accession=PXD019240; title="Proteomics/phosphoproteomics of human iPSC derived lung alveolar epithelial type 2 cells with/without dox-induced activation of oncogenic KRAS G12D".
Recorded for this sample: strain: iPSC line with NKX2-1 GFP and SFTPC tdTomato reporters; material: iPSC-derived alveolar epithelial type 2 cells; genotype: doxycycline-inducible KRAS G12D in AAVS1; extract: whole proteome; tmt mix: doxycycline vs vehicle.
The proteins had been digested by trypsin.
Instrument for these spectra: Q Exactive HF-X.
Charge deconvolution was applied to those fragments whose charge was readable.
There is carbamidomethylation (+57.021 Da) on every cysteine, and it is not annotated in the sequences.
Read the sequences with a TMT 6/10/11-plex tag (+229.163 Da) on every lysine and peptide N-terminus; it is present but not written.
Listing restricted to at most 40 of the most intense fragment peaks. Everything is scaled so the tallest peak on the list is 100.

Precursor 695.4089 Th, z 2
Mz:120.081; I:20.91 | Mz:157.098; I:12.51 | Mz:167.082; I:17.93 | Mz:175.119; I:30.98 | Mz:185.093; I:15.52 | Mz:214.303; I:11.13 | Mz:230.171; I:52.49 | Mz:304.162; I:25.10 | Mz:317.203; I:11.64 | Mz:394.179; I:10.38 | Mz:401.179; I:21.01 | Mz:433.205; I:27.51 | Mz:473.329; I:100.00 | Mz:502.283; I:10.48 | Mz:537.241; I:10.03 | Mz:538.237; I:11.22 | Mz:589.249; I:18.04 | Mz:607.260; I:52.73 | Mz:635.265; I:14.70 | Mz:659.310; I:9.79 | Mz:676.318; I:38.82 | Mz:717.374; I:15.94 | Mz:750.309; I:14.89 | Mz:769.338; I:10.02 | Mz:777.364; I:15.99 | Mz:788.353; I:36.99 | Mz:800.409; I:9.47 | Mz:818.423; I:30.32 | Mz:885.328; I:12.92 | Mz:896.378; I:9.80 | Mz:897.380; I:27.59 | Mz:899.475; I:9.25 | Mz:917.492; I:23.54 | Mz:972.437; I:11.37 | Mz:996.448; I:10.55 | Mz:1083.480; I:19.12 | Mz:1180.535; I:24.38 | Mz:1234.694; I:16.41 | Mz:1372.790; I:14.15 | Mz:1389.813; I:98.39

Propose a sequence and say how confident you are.
SANTNTVPK
Posterior probability: 99%

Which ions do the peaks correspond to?
473.329 y2 +PK, 317.203 b1 +S, 502.283 b3 +AN, 717.374 b5 +TN, 818.423 b6 +T, 917.492 b7 +V, 800.409 b6-H2O, 899.475 b7-H2O, 1389.813 parent, 401.179 internal-ANTN, 230.171 intact tag

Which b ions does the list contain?
b1, b3, b5, b6 and b7.

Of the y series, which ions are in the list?
y2.